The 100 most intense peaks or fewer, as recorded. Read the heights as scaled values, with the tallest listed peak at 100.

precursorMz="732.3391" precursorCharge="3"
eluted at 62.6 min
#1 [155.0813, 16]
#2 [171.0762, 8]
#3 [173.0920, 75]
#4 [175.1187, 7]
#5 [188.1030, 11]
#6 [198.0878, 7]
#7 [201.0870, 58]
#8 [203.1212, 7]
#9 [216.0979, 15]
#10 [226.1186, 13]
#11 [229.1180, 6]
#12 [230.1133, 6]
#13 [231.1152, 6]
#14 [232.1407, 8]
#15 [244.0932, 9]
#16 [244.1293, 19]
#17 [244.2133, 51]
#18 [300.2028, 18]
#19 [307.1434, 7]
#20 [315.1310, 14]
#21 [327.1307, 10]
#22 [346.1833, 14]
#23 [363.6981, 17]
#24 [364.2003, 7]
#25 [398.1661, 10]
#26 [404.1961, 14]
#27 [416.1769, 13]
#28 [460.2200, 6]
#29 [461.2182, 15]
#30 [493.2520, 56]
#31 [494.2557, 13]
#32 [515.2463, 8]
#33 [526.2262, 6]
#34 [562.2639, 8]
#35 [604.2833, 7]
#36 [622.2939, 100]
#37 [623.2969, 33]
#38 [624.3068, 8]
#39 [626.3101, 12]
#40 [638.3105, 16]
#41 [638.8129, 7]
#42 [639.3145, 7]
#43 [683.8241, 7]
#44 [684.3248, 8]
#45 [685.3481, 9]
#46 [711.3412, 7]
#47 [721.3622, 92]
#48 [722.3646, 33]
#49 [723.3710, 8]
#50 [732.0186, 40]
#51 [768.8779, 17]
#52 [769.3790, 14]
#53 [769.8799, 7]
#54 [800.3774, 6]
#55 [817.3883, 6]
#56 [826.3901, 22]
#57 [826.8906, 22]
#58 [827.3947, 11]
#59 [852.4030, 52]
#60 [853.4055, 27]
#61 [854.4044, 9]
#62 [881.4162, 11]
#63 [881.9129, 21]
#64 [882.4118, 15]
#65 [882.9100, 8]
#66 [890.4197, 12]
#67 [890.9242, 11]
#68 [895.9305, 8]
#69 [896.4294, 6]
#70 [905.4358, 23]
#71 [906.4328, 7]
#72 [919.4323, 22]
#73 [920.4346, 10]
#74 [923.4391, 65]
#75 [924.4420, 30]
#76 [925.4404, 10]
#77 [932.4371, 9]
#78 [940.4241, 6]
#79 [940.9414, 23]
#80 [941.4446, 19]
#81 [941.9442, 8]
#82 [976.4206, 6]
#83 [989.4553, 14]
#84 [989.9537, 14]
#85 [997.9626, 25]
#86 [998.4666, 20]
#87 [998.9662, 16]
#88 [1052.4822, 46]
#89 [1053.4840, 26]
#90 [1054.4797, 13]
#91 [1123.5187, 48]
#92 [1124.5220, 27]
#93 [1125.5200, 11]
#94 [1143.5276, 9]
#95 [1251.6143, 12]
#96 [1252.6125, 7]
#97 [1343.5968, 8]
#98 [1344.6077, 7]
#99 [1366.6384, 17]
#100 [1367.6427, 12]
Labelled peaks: 175.1187 [y1 +R]; 232.1407 [y2 +G]; 346.1833 [y3 +N]; 493.2520 [y4 +F]; 622.2939 [y5 +E]; 721.3622 [y6 +V]; 852.4030 [y7 +M]; 923.4391 [y8 +A]; 1052.4822 [y9 +E]; 1123.5187 [y10 +A]; 562.2639 [y10(2+)]; 1251.6143 [y11 +K]; 626.3101 [y11(2+)]; 1366.6384 [y12 +D]; 683.8241 [y12(2+)]; 768.8779 [y14(2+) +GI]; 826.3901 [y15(2+) +D]; 890.4197 [y16(2+) +Q]; 940.9414 [y17(2+) +T]; 997.9626 [y18(2+) +N]; 201.0870 [b2 +AE]; 315.1310 [b3 +N]; 416.1769 [b4 +T]; 1143.5276 [b11]; 1343.5968 [b13 +EA]; 604.2833 [y5-H2O]; 905.4358 [y8-H2O]; 817.3883 [y15-H2O(2+)]; 881.4162 [y16-H2O(2+)]; 881.9129 [y16-NH3(2+)]; 932.4371 [y17-NH3(2+)]; 989.4553 [y18-NH3(2+)]; 398.1661 [b4-H2O]; 526.2262 [b5-H2O]; 173.0920 [a2]; 188.1030 [internal NT-CO]; 198.0878 [internal NT-H2O]; 203.1212 [internal MV-CO]; 216.0979 [internal NT]; 229.1180 [internal ID]; 230.1133 [internal TQ]; 231.1152 [internal MV]; 244.0932 [internal EN]; 244.1293 [internal DK]; 494.2557 [y4 M+1]; 623.2969 [y5 M+1]; 684.3248 [y12(2+) M+1]; 722.3646 [y6 M+1]; 723.3710 [y6 M+2]; 769.3790 [y14(2+) M+1]; 769.8799 [y14(2+) M+2]; 826.8906 [y15(2+) M+1]; 827.3947 [y15(2+) M+2]; 853.4055 [y7 M+1]; 854.4044 [y7 M+2]; 882.4118 [y16-NH3(2+) M+1]; 882.9100 [y16-NH3(2+) M+2]; 890.9242 [y16(2+) M+1]; 906.4328 [y8-H2O M+1]; 924.4420 [y8 M+1]; 925.4404 [y8 M+2]; 941.4446 [y17(2+) M+1]; 941.9442 [y17(2+) M+2]; 989.9537 [y18-NH3(2+) M+1]; 998.4666 [y18(2+) M+1]; 998.9662 [y18(2+) M+2]; 1053.4840 [y9 M+1]; 1054.4797 [y9 M+2]; 1124.5220 [y10 M+1]; 1125.5200 [y10 M+2]; 1252.6125 [y11 M+1]; 1344.6077 [b13 M+1]; 1367.6427 [y12 M+1]
Candidate peptides:
1. AENTQDGIDKAEAMVEFNGR	very strong
Mods: none
Molecular formula: C90H143N27O35S
Calculated mass: 2193.9961 Da
Share of listed intensity explained: 81%
Bond coverage: 17 of 19
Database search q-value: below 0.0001
Neutral mass: 2193.995 Da
Order taken from the database: A1-E2, G7-I8

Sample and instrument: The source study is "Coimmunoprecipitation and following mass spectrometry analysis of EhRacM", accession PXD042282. The origin of the sample is Entamoeba histolytica HM-1:IMSS. Sample conditions: strain: HM-1:IMSS; material: trophozoites; genotype: empty vector (pEhEx-HA mock); treatment: DSP crosslinking; medium: BIS medium; extract: anti-HA co-immunoprecipitation eluate. Cleavage enzyme: trypsin. Note that the instrument was Orbitrap Fusion Lumos.